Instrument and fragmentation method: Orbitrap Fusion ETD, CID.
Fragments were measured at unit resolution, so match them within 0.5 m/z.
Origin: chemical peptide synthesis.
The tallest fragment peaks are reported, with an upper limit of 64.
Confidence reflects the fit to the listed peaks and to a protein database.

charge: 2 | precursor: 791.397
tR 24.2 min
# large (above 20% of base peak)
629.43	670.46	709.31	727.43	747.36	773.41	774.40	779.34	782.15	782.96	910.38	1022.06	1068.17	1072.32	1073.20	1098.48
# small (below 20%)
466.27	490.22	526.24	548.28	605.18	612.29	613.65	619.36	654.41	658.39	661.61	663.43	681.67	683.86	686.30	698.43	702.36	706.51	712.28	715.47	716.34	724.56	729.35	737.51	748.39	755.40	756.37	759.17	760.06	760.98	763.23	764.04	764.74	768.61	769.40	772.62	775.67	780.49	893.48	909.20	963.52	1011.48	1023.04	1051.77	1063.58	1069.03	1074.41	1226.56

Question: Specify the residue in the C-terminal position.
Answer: Lysine, written K.

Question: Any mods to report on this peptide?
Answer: No modification to report.

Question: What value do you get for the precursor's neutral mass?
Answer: 1580.779 Da. Working: subtract the proton mass 1.00728 from the m/z, then multiply by 2.

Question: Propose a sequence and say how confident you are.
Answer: {"EIIQSTYQETQNK": "90%"}

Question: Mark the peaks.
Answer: precursor-H2O^2+ (782.15), y9 (1098.48), y6 (747.36), y11^2+ (670.46), y7 (910.38), y5 (619.36), y10 (1226.56), y4 (490.22), y8 (1011.48), y6 isotope (748.39), y6-H2O (729.35), b8 (963.52), b6-H2O (654.41), y7-NH3 (893.48), b4-H2O (466.27)

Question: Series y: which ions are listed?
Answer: y4, y5, y6, y7, y8, y9, y10 and y11.